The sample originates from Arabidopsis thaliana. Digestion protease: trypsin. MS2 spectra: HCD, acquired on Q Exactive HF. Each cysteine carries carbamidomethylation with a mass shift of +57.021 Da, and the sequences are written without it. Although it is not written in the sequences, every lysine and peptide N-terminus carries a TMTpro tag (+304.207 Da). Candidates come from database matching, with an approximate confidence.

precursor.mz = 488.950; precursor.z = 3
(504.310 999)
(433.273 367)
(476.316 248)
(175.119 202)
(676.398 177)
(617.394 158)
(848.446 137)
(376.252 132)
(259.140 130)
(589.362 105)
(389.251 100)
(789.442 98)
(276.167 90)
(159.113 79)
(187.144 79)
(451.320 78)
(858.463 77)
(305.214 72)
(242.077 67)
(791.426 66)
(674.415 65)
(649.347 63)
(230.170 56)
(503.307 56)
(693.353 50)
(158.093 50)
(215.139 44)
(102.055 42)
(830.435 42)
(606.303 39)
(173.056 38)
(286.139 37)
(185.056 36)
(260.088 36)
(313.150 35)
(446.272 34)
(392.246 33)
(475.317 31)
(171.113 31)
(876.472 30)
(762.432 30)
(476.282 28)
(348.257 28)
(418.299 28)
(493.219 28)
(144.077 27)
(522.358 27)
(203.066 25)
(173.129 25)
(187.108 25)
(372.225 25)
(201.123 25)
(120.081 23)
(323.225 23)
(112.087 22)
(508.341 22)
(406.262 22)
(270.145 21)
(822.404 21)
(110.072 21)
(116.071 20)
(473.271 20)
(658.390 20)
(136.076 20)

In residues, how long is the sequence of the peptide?
12 residues long.

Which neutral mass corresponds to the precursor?
Computed: 1463.828 Da. Method: (m/z − 1.00728) × 3.

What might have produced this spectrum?
1) AGALGDSVTITR (secure)

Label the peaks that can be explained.
imm. R-NH3 (112.087) | y1-NH3 (158.093) | internal SV-CO (159.113) | internal LG (171.113) | internal GD (173.056) | internal VT-CO (173.129) | y1 (175.119) | internal DS-H2O (185.056) | internal SV (187.108) | internal TI-CO (187.144) | internal VT (201.123) | internal DS (203.066) | internal TI (215.139) | internal GDS-H2O (242.077) | y2-NH3 (259.140) | internal GDS (260.088) | y2 (276.167) | internal LGD (286.139) | cleaved tag (305.214) | a1 (348.257) | y3-NH3 (372.225) | b1 (376.252) | y3 (389.251) | b2 (433.273) | y4-NH3 (473.271) | a3 (476.316) | b3 (504.310) | y5 (589.362) | b4 (617.394) | y6-H2O (658.390) | b5 (674.415) | y6 (676.398) | b6 (789.442) | y7 (791.426) | y8-H2O (830.435) | y8 (848.446) | b7-H2O (858.463) | b7 (876.472)
Further peaks fit a co-eluting peptide: GASEIVLASCR (3+), giving y4 (493.219) | y5 (606.303) | b4 (649.347) | b5 (762.432)